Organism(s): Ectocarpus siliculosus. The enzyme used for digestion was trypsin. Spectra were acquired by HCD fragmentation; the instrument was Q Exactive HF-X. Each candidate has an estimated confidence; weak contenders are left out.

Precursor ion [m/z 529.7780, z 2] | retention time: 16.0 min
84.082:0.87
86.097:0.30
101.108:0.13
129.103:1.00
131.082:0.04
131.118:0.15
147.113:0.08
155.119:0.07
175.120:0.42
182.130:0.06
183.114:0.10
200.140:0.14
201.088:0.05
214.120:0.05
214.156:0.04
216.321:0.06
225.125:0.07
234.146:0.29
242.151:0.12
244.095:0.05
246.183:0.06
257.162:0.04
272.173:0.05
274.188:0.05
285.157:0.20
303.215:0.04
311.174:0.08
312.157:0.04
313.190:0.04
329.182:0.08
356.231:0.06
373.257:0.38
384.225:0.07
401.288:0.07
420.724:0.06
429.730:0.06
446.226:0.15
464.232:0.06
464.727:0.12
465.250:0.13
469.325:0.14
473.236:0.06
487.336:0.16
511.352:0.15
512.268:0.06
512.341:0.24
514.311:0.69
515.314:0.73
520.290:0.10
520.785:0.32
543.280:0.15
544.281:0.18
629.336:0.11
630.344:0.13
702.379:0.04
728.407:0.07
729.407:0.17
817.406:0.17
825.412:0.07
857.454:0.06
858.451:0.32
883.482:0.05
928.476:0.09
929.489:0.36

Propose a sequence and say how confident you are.
#1 LQDQKPDSK, probability 99%

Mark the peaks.
y1 +K (147.113), y2 +S (234.146), y4 +PD (446.226), y6 +QK (702.379), y7 +D (817.406), y8^2 +Q (473.236), b2 +LQ (242.151), b7 (825.412), y1-H2O (129.103), y8-H2O^2 (464.232), y8-NH3^2 (464.727), b2-NH3 (225.125), a2 (214.156), a3 (329.182), Imm-K-NH3 (84.082), Imm-L/I (86.097), Imm-K (101.108)
Probably co-isolated: KAEVDPNKR/2 at m/z 528.79, with y1 (175.120), b2 (200.140), y2 (303.215), y4 (514.311), b5 (543.280), y5 (629.336), y6 (728.407), y7 (857.454)